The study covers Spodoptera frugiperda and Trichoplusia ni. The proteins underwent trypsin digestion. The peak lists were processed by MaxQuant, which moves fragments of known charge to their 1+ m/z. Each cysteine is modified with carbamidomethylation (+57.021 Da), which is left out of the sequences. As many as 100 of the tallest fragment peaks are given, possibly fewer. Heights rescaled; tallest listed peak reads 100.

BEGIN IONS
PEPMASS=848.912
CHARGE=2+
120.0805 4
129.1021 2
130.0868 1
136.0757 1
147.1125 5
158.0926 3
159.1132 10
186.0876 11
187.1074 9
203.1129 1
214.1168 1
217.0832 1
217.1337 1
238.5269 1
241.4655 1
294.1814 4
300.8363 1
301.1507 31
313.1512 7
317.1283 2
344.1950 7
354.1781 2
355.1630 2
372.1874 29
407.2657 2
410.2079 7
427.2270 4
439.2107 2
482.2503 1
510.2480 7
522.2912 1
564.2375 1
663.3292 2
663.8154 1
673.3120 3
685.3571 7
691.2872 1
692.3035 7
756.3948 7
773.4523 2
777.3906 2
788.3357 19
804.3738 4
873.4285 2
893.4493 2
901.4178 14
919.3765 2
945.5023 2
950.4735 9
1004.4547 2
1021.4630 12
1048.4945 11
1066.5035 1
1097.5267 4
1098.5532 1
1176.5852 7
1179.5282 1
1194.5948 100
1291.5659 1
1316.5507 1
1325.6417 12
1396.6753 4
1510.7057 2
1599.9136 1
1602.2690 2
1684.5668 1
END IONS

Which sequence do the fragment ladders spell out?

The uncharged mass of the precursor at m/z 848.912 (2+) is 1695.809 Da.

In the y series, reading runs from the C-terminus and begins at water plus a proton (19.018):
y1 147.1125: +128.0947 = K
y2 294.1814: +147.0689 = F
y3 407.2657: +113.0843 = L/I
y4 522.2912: +115.0255 = D
y5 685.3571: +163.0659 = Y
y6 756.3948: +71.0377 = A
y7 893.4493: +137.0545 = H
y8 950.4735: +57.0242 = G
y9 1097.5267: +147.0532 = F
y10 1194.5948: +97.0681 = P
y11 1325.6417: +131.0469 = M
y12 1396.6753: +71.0336 = A
y13 1510.7057: +114.0304 = N
Step from the last y ion to MH+: 186.11 = a gap that may be S + V (this step gives no order)

b ladder from the N-terminus, baseline proton = 1.007:
b2 187.1074: +186.1001 = a gap that may be S + V (this step gives no order)
b3 301.1507: +114.0433 = N
b4 372.1874: +71.0367 = A
b? 804.3738: +432.1864 = a stretch of undetermined residues

These singly charged ions give only part of the sequence: (186.1001 Da)NAMPFGHAYDLFK. Read L as L or I.

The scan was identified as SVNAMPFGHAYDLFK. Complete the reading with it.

186.1001 = SV (calculated 186.100)
Whole peptide: calculated 1695.808 Da, measured 1695.809.

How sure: 99%
Matched peaks: 120.0805 F immonium | 129.1021 y1-H2O | 130.0868 y1-NH3 | 136.0757 Y immonium | 147.1125 y1 | 158.0926 NA-CO internal | 159.1132 a2 | 186.0876 NA internal | 187.1074 b2 | 214.1168 VN internal | 294.1814 y2 | 301.1507 b3 | 317.1283 NAM internal | 344.1950 a4 | 354.1781 b4-H2O | 355.1630 b4-NH3 | 372.1874 b4 | 407.2657 y3 | 439.2107 PFGH internal | 510.2480 PFGHA internal | 522.2912 y4 | 663.3292 y11 2+ | 673.3120 PFGHAY internal | 685.3571 y5 | 756.3948 y6 | 804.3738 b8 | 893.4493 y7 | 950.4735 y8 | 1097.5267 y9 | 1176.5852 y10-H2O | 1194.5948 y10 | 1325.6417 y11 | 1396.6753 y12 | 1510.7057 y13